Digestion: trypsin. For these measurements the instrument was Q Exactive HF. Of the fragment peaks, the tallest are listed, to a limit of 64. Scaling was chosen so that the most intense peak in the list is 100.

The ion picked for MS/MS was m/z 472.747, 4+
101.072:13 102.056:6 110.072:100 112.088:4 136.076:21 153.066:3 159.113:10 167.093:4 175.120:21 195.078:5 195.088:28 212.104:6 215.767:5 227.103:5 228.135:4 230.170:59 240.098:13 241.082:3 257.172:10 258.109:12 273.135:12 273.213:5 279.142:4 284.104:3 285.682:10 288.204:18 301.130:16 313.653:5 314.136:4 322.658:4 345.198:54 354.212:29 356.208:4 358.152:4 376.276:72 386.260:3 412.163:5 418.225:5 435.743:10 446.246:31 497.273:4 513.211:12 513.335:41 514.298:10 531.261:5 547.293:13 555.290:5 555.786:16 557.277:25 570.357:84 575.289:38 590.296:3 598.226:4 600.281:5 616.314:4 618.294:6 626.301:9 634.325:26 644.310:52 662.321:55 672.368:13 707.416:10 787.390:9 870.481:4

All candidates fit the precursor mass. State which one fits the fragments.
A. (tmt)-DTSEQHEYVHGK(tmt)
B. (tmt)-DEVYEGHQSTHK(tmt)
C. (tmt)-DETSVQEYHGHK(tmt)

Best fit: C

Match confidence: almost certain
Peaks accounted for: Q immonium (101.072); E immonium (102.056); H immonium (110.072); Y immonium (136.076); internal-HG-CO (167.093); internal-HG (195.088); internal-VQ (228.135); tag ion (230.170); internal-QE-H2O (240.098); y2 2+ (257.172); internal-QE (258.109); internal-YH-CO (273.135); y3 2+ (285.682); internal-YH (301.130); b1 (345.198); y4 2+ (354.212); internal-YHG (358.152); y1 (376.276); y5 2+ (435.743); a2 (446.246); y2 (513.335); a3 (547.293); y7-H2O 2+ (555.290); y7-NH3 2+ (555.786); b3-H2O (557.277); y3 (570.357); b3 (575.289); a4 (634.325); b4-H2O (644.310); b4 (662.321); y4 (707.416); y5 (870.481)